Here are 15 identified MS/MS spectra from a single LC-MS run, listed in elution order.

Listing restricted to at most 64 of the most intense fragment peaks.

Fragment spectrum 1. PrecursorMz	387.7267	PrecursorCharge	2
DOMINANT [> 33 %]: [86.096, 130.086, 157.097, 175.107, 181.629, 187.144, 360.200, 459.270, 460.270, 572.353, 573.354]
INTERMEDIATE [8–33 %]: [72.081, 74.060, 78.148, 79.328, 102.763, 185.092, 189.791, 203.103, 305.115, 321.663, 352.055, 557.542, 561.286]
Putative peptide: TTIVQGR
Probability correct: 0.90
Calculated monoisotopic mass: 773.4396 Da; Intensity explained: 38%; Bonds covered: 3 of 6; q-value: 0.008
Peaks accounted for: immonium L/I at 86.096 | y4 at 459.270 | y3 at 360.200 | a2 at 175.107 | y5 at 572.353 | b2-18 at 185.092 | a1 at 74.060 | b2 at 203.103 | immonium V at 72.081

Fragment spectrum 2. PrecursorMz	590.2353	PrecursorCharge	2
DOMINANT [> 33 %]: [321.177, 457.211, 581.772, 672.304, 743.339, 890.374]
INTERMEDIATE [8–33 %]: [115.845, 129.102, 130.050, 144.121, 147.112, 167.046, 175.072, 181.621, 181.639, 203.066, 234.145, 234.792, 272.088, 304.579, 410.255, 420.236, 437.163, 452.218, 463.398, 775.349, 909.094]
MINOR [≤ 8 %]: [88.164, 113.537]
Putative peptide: DSSM(+15.99)AGYMSSK
Probability correct: 0.95
Calculated monoisotopic mass: 1178.4584 Da; Intensity explained: 54%; Bonds covered: 8 of 10; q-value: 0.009
Peaks accounted for: y7 at 743.339 | y6 at 672.304 | y8 at 890.374 | y3 at 321.177 | a2 at 175.072 | y4 at 452.218 | y2 at 234.145 | b3-18 at 272.088 | y1 at 147.112 | b2 at 203.066 | y1-18 at 129.102

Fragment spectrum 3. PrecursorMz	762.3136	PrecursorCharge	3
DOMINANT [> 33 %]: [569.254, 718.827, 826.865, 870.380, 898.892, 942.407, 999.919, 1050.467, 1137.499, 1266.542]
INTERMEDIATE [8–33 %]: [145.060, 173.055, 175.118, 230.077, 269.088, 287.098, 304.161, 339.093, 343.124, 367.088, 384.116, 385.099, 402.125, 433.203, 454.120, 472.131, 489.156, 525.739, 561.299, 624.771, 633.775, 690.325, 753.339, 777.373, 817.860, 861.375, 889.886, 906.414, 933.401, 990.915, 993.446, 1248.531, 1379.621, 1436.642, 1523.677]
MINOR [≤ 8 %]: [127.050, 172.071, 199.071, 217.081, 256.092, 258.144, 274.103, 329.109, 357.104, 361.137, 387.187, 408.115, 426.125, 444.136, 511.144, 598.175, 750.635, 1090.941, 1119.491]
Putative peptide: DGNDSGSESGLESGSESEKEER
Probability correct: 0.99
Calculated monoisotopic mass: 2283.9211 Da; Intensity explained: 90%; Bonds covered: 19 of 21; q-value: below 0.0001
Peaks accounted for: y17^2 at 898.892 | y10 at 1137.499 | y18^2 at 942.407 | y11 at 1266.542 | y9 at 1050.467 | y13^2 at 718.827 | y16^2 at 870.380 | y15^2 at 826.865 | y19^2 at 999.919 | y10^2 at 569.254 | y6 at 777.373 | y11^2 at 633.775 | b3 at 287.098 | y2 at 304.161 | b4 at 402.125 | y15-18^2 at 817.860 | y18-18^2 at 933.401 | y13 at 1436.642 | y4 at 561.299 | y17-18^2 at 889.886 | b2 at 173.055 | y8 at 993.446 | y7 at 906.414 | b3-18 at 269.088 | y3 at 433.203 | y1 at 175.118 | internal ND at 230.077 | b5-17 at 472.131 | y11-18^2 at 624.771 | a2 at 145.060 | y19-18^2 at 990.915 | b5 at 489.156 | y14 at 1523.677 | b4-17 at 385.099 | y11-18 at 1248.531 | y14-18^2 at 753.339 | y12 at 1379.621 | y16-18^2 at 861.375 | b4-18 at 384.116 | y9^2 at 525.739 | internal GN at 172.071 | internal EKE at 387.187 | internal SGSE at 361.137 | y10-18 at 1119.491 | internal SE at 217.081 | internal GSE at 274.103 | internal EK at 258.144 | internal SE-18 at 199.071 | internal GSE-18 at 256.092

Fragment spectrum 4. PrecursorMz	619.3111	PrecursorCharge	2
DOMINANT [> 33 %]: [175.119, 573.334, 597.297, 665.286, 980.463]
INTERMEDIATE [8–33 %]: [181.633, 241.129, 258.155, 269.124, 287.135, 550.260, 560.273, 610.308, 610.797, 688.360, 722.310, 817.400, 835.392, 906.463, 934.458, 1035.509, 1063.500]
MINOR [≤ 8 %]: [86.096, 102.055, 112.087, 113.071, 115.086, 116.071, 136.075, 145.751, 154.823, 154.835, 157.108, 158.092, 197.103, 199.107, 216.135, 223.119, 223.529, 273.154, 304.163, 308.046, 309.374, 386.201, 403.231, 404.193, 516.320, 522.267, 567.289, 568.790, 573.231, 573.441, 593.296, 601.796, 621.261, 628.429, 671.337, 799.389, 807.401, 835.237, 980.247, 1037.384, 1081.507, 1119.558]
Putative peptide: TRYEDGLVER
Probability correct: 0.99
Calculated monoisotopic mass: 1236.6099 Da; Intensity explained: 79%; Bonds covered: 9 of 9; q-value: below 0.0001
Peaks accounted for: y5 at 573.334 | b5 at 665.286 | y1 at 175.119 | y8 at 980.463 | b2-17 at 241.129 | b7 at 835.392 | b9 at 1063.500 | y6 at 688.360 | b8 at 934.458 | y7 at 817.400 | y9-17^2 at 560.273 | parent-17^2 at 610.797 | b4 at 550.260 | a9 at 1035.509 | b6 at 722.310 | parent-18^2 at 610.308 | a8 at 906.463 | b2 at 258.155 | y2-17 at 287.135 | a7 at 807.401 | y3-17 at 386.201 | b3-17 at 404.193 | y1-17 at 158.092 | y9^2 at 568.790 | y3 at 403.231 | immonium Y at 136.075 | y2 at 304.163 | y6-17 at 671.337 | y1-18 at 157.108 | y7-18 at 799.389 | immonium E at 102.055 | immonium R-17 at 112.087 | a4 at 522.267 | immonium L/I at 86.096

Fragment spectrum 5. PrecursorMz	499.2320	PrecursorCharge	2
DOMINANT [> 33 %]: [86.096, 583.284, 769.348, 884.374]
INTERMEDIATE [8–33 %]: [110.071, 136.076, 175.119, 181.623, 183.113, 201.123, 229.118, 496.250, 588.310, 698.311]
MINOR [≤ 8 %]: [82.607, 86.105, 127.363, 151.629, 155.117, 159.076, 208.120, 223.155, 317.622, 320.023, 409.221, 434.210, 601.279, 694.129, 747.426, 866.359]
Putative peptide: IDADSSSFR
Probability correct: 0.99
Calculated monoisotopic mass: 996.4512 Da; Intensity explained: 74%; Bonds covered: 7 of 8; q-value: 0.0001; Protein's organism: Arabidopsis thaliana
Peaks accounted for: immonium L/I at 86.096 | y8 at 884.374 | y7 at 769.348 | y5 at 583.284 | b2 at 229.118 | a2 at 201.123 | y6 at 698.311 | y1 at 175.119 | y4 at 496.250 | y8-18 at 866.359 | y3 at 409.221

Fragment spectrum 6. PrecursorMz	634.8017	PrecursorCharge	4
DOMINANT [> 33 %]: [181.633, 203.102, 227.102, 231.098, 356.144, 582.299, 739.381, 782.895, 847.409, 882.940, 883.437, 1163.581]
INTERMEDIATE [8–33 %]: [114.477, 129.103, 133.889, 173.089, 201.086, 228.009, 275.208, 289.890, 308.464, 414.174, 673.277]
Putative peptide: TEPEESVAESSQVATSNKEEEKK
Probability correct: 0.90
Calculated monoisotopic mass: 2535.1824 Da; Intensity explained: 79%; Bonds covered: 8 of 22; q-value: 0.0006
Peaks accounted for: y16^2 isotope at 883.437 | y14^2 at 782.895 | y10^2 at 582.299 | a2 at 203.102 | y10 at 1163.581 | y15^2 at 847.409 | internal EPE at 356.144 | y16^2 at 882.940 | internal EP at 227.102 | y13^2 at 739.381 | b2 at 231.098 | b6 at 673.277 | y1-18 at 129.103 | y2 at 275.208 | internal AE at 201.086

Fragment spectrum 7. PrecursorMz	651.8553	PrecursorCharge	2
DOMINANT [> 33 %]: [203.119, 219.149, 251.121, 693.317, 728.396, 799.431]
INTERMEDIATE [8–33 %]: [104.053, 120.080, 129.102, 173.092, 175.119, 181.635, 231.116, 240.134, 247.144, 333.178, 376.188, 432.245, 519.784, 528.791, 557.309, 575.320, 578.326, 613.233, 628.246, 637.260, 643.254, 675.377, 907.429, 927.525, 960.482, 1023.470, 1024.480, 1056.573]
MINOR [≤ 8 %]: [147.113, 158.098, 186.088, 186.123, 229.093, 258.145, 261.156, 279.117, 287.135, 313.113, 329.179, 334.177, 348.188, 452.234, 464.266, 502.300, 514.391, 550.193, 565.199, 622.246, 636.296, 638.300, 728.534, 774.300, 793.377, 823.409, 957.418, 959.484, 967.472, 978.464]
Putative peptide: FVEKAPEEVVR
Probability correct: 0.99
Calculated monoisotopic mass: 1301.6980 Da; Intensity explained: 46%; Bonds covered: 7 of 10; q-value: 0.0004
Peaks accounted for: y6 at 728.396 | y7 at 799.431 | a2 at 219.149 | immonium F at 120.080 | y9 at 1056.573 | internal EK-18 at 240.134 | b2 at 247.144 | y1 at 175.119 | b5 at 575.320 | y8 at 927.525 | y9-18^2 at 519.784 | b5-18 at 557.309 | b3 at 376.188 | y10^2 at 578.326 | y9^2 at 528.791 | internal EK at 258.145 | y8^2 at 464.266 | y4 at 502.300 | a3 at 348.188

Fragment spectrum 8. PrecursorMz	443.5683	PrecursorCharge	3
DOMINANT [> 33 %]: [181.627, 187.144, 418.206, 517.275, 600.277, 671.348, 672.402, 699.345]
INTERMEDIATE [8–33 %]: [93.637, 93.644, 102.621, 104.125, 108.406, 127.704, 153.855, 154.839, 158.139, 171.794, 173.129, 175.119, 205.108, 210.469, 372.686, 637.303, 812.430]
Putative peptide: DGRVDGVIVGADR
Probability correct: 0.90
Calculated monoisotopic mass: 1327.6844 Da; Intensity explained: 50%; Bonds covered: 5 of 12; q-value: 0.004
Peaks accounted for: y4 at 418.206 | y5 at 517.275 | b7 at 699.345 | a7 at 671.348 | b6 at 600.277 | y1 at 175.119 | b8 at 812.430

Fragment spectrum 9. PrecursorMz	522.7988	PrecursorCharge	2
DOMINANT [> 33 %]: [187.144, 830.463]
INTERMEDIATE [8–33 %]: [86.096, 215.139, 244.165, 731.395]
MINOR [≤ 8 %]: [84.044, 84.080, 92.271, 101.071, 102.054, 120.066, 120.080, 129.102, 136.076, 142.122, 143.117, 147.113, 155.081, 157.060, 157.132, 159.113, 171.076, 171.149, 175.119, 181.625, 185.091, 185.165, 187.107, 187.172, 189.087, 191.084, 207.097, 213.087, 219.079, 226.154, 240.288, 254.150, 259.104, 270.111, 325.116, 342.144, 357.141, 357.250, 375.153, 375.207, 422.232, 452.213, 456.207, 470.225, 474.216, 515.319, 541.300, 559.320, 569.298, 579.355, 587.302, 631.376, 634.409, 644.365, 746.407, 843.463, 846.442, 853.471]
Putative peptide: TIVSEGTLPK
Probability correct: 0.99
Calculated monoisotopic mass: 1043.5863 Da; Intensity explained: 70%; Bonds covered: 8 of 9; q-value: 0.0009
Peaks accounted for: a2 at 187.144 | y8 at 830.463 | b2 at 215.139 | y7 at 731.395 | y2 at 244.165 | immonium L/I at 86.096 | y6 at 644.365 | b6 at 587.302 | y5 at 515.319 | b6-18 at 569.298 | internal VS at 187.107 | y3 at 357.250 | internal VS-28 at 159.113 | y2-18 at 226.154 | y1-18 at 129.102 | y1 at 147.113 | immonium E-18 at 84.044 | internal SEGT at 375.153 | immonium K-17 at 84.080 | immonium E at 102.054

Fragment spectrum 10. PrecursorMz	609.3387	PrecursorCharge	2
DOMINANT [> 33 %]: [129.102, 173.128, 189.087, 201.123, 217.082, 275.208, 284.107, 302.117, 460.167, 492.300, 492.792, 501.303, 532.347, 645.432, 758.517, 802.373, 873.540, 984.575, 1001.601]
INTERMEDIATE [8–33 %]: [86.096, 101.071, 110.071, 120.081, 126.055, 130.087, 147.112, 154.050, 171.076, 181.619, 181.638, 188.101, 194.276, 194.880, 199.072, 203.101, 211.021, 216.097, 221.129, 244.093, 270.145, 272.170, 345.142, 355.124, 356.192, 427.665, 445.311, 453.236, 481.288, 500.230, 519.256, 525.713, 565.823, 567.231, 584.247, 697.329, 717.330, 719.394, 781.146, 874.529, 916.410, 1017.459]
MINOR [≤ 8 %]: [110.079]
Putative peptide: SEQDLLSGIKK
Probability correct: 0.99
Calculated monoisotopic mass: 1216.6663 Da; Intensity explained: 67%; Bonds covered: 9 of 10; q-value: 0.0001
Peaks accounted for: y8 at 873.540 | internal LS-28 at 173.128 | a2 at 189.087 | y9 at 1001.601 | y5 at 532.347 | y6 at 645.432 | y9-17^2 at 492.792 | y7 at 758.517 | internal LS at 201.123 | y9-18^2 at 492.300 | y1-18 at 129.102 | b2 at 217.082 | y9-17 at 984.575 | y2 at 275.208 | b4 at 460.167 | y9^2 at 501.303 | y1 at 147.112 | immonium L/I at 86.096 | y4 at 445.311 | internal QD at 244.093 | immonium Q at 101.071 | y10^2 at 565.823 | y1-17 at 130.087 | b3 at 345.142 | internal QD-28 at 216.097 | b2-18 at 199.072

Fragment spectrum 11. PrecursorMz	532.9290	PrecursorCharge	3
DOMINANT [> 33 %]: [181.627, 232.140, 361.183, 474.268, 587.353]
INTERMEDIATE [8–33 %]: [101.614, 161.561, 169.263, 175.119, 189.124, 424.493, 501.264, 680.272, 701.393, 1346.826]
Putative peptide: EYNHSPPANLLEGR
Probability correct: 0.90
Calculated monoisotopic mass: 1595.7692 Da; Intensity explained: 50%; Bonds covered: 6 of 13; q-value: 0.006
Peaks accounted for: y4 at 474.268 | y3 at 361.183 | y2 at 232.140 | y5 at 587.353 | y6 at 701.393 | y1 at 175.119

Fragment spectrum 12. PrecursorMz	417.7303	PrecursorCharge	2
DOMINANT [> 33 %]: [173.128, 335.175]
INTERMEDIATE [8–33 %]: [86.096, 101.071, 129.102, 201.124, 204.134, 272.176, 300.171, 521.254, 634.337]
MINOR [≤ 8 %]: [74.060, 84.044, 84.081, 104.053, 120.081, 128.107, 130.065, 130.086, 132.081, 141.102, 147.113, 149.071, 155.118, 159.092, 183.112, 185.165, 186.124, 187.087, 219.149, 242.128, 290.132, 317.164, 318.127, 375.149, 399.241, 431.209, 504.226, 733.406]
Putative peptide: TVIWMGK
Probability correct: 0.99
Calculated monoisotopic mass: 833.4469 Da; Intensity explained: 87%; Bonds covered: 6 of 6; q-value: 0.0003
Peaks accounted for: a2 at 173.128 | y3 at 335.175 | y2 at 204.134 | internal IW at 300.171 | y4 at 521.254 | y5 at 634.337 | b2 at 201.124 | immonium L/I at 86.096 | y1-18 at 129.102 | internal IW-28 at 272.176 | y1 at 147.113 | a1 at 74.060 | immonium K-17 at 84.081 | immonium W at 159.092 | internal WM-28 at 290.132 | y2-18 at 186.124 | y1-17 at 130.086 | y4-17 at 504.226 | internal WMG at 375.149 | internal WM at 318.127 | immonium M at 104.053 | y6 at 733.406 | internal VIW at 399.241 | y3-18 at 317.164 | internal IWM at 431.209 | b2-18 at 183.112

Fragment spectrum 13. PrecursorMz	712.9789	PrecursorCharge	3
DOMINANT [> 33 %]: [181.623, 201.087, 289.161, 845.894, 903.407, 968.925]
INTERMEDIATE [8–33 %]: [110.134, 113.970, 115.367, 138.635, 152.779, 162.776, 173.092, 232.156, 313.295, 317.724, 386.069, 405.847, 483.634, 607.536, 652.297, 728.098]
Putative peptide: AEMDGGNLREDAPETFDNR
Probability correct: 0.90
Calculated monoisotopic mass: 2135.9178 Da; Intensity explained: 39%; Bonds covered: 5 of 18; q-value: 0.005; Protein's organism: Arabidopsis thaliana
Peaks accounted for: y15^2 at 845.894 | y16^2 at 903.407 | b2 at 201.087 | y17^2 at 968.925 | y2 at 289.161 | a2 at 173.092 | y5 at 652.297

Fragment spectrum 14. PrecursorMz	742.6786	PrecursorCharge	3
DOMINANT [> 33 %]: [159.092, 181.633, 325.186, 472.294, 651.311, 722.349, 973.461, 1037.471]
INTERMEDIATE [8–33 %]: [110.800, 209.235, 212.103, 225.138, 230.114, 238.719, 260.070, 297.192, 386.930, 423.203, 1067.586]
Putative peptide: AASLIGDFNNWNSNADIM(+15.99)TR
Probability correct: 0.90
Calculated monoisotopic mass: 2225.0171 Da; Intensity explained: 46%; Bonds covered: 5 of 19; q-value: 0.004
Peaks accounted for: y9 at 1037.471 | immonium W at 159.092 | b4-18 at 325.186 | y6 at 722.349 | y5 at 651.311 | b3 at 230.114 | y3^2 at 212.103 | y3 at 423.203

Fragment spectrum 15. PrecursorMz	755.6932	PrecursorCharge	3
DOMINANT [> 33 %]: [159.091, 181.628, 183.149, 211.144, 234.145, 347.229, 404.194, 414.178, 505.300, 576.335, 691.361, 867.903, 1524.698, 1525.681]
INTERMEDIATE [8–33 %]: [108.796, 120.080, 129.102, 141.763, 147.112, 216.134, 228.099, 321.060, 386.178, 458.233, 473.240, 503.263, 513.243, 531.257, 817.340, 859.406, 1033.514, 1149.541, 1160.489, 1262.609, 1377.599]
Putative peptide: GSTWVPIFDNDDNLDAGTLSK
Probability correct: 0.99
Calculated monoisotopic mass: 2264.0597 Da; Intensity explained: 72%; Bonds covered: 10 of 20; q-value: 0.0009
Peaks accounted for: y7 at 691.361 | internal PI-28 at 183.149 | immonium W at 159.091 | internal PI at 211.144 | y6 at 576.335 | y16^2 at 867.903 | y5 at 505.300 | y3 at 347.229 | b4-18 at 414.178 | y14 at 1524.698 | y2 at 234.145 | y10 at 1033.514 | b5 at 531.257 | internal PIFD at 473.240 | immonium F at 120.080 | y13 at 1377.599 | y16-17^2 at 859.406 | a5 at 503.263 | b5-18 at 513.243 | b3-18 at 228.099 | y2-18 at 216.134 | y1-18 at 129.102 | y1 at 147.112

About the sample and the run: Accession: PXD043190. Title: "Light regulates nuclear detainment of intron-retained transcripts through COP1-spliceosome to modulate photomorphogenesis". Derived from Arabidopsis thaliana. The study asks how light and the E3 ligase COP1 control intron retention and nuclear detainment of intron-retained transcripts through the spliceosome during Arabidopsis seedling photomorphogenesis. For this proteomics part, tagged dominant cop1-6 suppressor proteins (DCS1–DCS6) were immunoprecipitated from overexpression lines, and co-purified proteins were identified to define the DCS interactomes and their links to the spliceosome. Recorded for this sample: genotype: DCS1 overexpression (YFP tag); treatment: immunoprecipitation bait DCS1 (YFP tag). For digestion, trypsin was used. Spectra from Orbitrap Fusion, fragmentation method HCD.